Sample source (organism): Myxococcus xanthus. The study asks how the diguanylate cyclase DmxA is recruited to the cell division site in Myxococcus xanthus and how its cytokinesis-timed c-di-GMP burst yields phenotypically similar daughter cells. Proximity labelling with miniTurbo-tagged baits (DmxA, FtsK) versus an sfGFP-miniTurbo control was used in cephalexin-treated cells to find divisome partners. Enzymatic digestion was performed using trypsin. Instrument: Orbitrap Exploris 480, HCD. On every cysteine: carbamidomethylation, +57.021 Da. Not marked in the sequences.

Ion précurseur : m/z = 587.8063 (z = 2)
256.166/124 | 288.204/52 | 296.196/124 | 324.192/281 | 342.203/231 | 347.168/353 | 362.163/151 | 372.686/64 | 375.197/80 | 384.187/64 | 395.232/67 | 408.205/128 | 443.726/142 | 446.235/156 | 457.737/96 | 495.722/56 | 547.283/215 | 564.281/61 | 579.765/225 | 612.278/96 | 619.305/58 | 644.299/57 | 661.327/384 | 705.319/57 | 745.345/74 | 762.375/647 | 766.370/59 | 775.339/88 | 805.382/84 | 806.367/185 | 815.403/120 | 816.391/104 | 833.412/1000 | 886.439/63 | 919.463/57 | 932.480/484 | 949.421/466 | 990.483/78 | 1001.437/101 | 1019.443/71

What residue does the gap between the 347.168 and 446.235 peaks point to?
Observed 99.067, residue mass 99.068, matched to valine (V).

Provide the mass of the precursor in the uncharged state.
1173.598 Da [(m/z − 1.00728) × 2].

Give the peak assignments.
y3 at 347.17, y4 at 446.24, y5 at 547.28, y6 at 661.33, y7 at 762.38, y8 at 833.41, y9 at 932.48, b3 at 342.20, y6-NH3 at 644.30, y7-NH3 at 745.35, y7-H2O++ at 372.69, y8-H2O at 815.40, y8-NH3 at 816.39, y8-H2O++ at 408.21, y9-H2O++ at 457.74, b3-H2O at 324.19, b4-H2O at 395.23

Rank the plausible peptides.
- ELVATNTVN[+0.9840]GR, 0.90

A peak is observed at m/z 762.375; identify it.
m/z 762.375 is y7: the last 7 residues (TNTVNGR), charge 1+.

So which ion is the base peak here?
The annotation at m/z 833.412 is y8, which stands for the last 8 residues (ATNTVNGR), charge 1+.

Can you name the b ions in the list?
b3.

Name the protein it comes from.
AgmX/PglI C-terminal domain-containing protein (HNV28_16350, A0A7Y4IIS8), residues 134 to 144; number of other genes with the same peptide: 1.